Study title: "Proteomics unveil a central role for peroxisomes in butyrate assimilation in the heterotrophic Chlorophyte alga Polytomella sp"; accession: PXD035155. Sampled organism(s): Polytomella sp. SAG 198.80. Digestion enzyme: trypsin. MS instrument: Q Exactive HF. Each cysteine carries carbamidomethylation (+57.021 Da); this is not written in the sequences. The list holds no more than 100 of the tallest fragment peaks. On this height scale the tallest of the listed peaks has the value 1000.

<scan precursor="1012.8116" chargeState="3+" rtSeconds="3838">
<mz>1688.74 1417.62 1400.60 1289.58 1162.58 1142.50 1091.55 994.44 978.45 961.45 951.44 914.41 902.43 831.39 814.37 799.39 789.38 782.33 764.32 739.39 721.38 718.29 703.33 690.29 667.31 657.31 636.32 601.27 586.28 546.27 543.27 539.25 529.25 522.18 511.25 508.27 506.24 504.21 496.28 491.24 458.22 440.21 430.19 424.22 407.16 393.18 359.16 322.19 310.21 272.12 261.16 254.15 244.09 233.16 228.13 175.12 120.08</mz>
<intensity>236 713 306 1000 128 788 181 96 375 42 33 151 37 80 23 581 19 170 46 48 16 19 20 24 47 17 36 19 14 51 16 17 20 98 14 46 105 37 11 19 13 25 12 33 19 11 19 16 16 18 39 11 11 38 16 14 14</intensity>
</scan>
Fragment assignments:
| m/z | ion |
|---|---|
| 120.08 | immonium F |
| 175.12 | y1 |
| 228.13 | int(VQ) |
| 233.16 | a2 |
| 244.09 | int(DQ) |
| 261.16 | b2 |
| 272.12 | int(VGD) |
| 310.21 | int(PVI) |
| 322.19 | y2 |
| 359.16 | int(SVGD) |
| 424.22 | b3 |
| 491.24 | y3-NH3 |
| 504.21 | int(PDYQ) |
| 506.24 | y7++ |
| 508.27 | y3 |
| 522.18 | int(YDQD) |
| 539.25 | b4 |
| 636.32 | y4 |
| 667.31 | b5 |
| 690.29 | int(PDYQW) |
| 764.32 | b6-H2O |
| 782.33 | b6 |
| 799.39 | y5 |
| 914.41 | y6 |
| 978.45 | b8 |
| 994.44 | y7-NH3 |
| 1091.55 | b9 |
| 1142.50 | y8 |
| 1162.58 | b10 |
| 1289.58 | y9 |
| 1400.60 | y10-NH3 |
| 1417.62 | y10 |
| 1688.74 | y13 |
Possible identities:
* FIYDQDPVIASVGDVQFMPDYQWFR - confident, 99%
Modified residues: none
Matched intensity: 90%
Backbone bonds with an ion: 19 of 24
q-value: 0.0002
Protein: mitochondrial processing peptidase (PPAR00522_LOCUS13793, A0A7S0V6E6)
Protein positions: 462-486
Order taken from the database: F1-I2, P7-V8, S11-V12, G13-V15